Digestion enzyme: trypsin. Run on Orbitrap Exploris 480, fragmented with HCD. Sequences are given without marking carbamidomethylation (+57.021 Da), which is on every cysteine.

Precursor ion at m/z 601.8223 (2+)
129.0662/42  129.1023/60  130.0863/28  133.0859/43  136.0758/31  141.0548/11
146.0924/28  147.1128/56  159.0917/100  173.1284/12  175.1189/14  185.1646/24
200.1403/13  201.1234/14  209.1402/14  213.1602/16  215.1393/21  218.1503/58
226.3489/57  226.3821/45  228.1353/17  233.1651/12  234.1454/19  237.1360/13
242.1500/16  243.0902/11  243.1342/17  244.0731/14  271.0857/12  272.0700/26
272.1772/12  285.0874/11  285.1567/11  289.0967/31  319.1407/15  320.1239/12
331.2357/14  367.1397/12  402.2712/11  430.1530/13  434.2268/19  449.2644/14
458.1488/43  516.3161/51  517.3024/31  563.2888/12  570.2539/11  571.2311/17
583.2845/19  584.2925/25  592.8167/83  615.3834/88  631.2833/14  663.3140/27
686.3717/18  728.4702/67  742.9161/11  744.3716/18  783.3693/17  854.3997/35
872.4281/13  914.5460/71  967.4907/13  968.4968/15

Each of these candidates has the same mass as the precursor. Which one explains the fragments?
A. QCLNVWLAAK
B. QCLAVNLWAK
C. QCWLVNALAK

C

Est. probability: 0.99
Peak labels: 147.1128 = y1; 218.1503 = y2; 331.2357 = y3; 402.2712 = y4; 516.3161 = y5; 615.3834 = y6; 728.4702 = y7; 914.5460 = y8; 289.0967 = b2; 129.1023 = y1-18; 130.0863 = y1-17; 200.1403 = y2-18; 201.1234 = y2-17; 449.2644 = y8-17^2; 271.0857 = b2-18; 272.0700 = b2-17; 458.1488 = b3-17; 570.2539 = b4-18; 571.2311 = b4-17; 783.3693 = b6-18; 854.3997 = b7-18; 967.4907 = b8-18; 592.8167 = p-18^2; 185.1646 = internal-LV-28; 213.1602 = internal-LV; 285.1567 = internal-VNA; 159.0917 = imm. W; 968.4968 = b8-18 M+1